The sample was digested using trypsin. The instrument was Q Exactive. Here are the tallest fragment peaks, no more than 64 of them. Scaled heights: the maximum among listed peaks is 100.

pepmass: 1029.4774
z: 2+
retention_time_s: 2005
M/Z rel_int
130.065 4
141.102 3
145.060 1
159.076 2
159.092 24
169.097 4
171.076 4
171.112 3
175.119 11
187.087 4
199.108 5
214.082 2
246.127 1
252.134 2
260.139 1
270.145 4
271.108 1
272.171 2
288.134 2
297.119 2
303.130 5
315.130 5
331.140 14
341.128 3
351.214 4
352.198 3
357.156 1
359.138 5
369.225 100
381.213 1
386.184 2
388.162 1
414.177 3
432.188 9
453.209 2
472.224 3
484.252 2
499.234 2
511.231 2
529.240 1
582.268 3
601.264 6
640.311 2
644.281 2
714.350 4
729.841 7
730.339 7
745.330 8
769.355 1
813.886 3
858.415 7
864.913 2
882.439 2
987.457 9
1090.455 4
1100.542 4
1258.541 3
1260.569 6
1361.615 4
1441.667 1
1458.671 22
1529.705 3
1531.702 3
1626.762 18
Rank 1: SGWTPAPTC(cam)IEITC(cam)DPPR
How sure: 99%
Calculated mass: 2056.9346 Da | Explained intensity: 86% | Backbone bonds with an ion: 16 of 17 | Order not fixed by the main ion series: S1-G2
Peak annotations:
* 175.119 = y1
* 272.171 = y2
* 369.225 = y3
* 484.252 = y4
* 644.281 = y5
* 745.330 = y6
* 858.415 = y7
* 987.457 = y8
* 1100.542 = y9
* 1260.569 = y10
* 1361.615 = y11
* 1458.671 = y12
* 729.841 = y12²⁺
* 1529.705 = y13
* 1626.762 = y14
* 813.886 = y14²⁺
* 145.060 = b2
* 331.140 = b3
* 432.188 = b4
* 529.240 = b5
* 351.214 = y3-H2O
* 352.198 = y3-NH3
* 414.177 = b4-H2O
* 511.231 = b5-H2O
* 582.268 = b6-H2O
* 141.102 = int(PA-CO)
* 169.097 = int(PA)
* 171.112 = int(TP-CO)
* 199.108 = int(TP)
* 252.134 = int(TPA-H2O)
* 260.139 = int(WT-CO)
* 270.145 = int(TPA)
* 288.134 = int(WT)
* 341.128 = int(PTC(cam)-H2O)
* 359.138 = int(PTC(cam))
* 472.224 = int(PTC(cam)I)
* 601.264 = int(PTC(cam)IE)
* 640.311 = int(PAPTC(cam)I)
* 714.350 = int(PTC(cam)IEI)
* 159.092 = immonium W
* 730.339 = y12²⁺ isotope